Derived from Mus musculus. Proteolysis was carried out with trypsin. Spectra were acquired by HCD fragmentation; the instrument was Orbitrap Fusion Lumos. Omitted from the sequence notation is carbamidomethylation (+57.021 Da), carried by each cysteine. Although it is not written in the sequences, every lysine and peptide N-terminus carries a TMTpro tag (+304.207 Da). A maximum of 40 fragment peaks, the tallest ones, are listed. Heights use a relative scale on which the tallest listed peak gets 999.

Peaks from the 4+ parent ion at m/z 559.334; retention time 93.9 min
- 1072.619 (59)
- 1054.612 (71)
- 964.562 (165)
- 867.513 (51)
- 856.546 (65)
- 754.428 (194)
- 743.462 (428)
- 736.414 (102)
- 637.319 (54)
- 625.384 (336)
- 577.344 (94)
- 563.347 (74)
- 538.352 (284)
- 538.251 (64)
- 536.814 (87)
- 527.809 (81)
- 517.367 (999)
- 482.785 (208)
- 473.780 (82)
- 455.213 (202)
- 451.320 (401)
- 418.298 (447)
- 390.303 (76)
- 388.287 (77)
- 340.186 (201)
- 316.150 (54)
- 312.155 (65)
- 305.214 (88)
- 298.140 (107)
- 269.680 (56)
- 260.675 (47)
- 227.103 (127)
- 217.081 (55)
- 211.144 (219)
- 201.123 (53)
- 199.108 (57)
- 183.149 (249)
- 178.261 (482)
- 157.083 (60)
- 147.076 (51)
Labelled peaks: 183.149 PL-28 internal, 199.108 PE-28 internal, 201.123 TV internal, 211.144 PL internal, 217.081 DT internal, 227.103 PE internal, 260.675 y2-18^2+, 269.680 y2^2+, 298.140 DTV-18 internal, 305.214 intact tag, 316.150 DTV internal, 340.186 PEL internal, 390.303 a1, 418.298 b1, 451.320 y1, 455.213 PELD internal, 473.780 y6-18^2+, 482.785 y6^2+, 517.367 b2, 538.352 y2, 625.384 y3, 736.414 y4-18, 743.462 b4, 754.428 y4, 856.546 b5, 867.513 y5, 964.562 y6, 1054.612 b7-18, 1072.619 b7
Top hit: LVPELDTVVPLESSK
Confidence in the match: high, 99%
Modified residues: only the fixed ones | Formula: C89[13C]14H174N18[15N]4O31 | Intensity explained: 82% | Bonds covered: 11 of 14 | Protein: Propionyl-CoA carboxylase beta chain, mitochondrial (Pccb, Q99MN9) | Residues: 300-314 | Precursor neutral mass: 2233.307 Da | Stretches of unproven order: P3-E4, D6-T7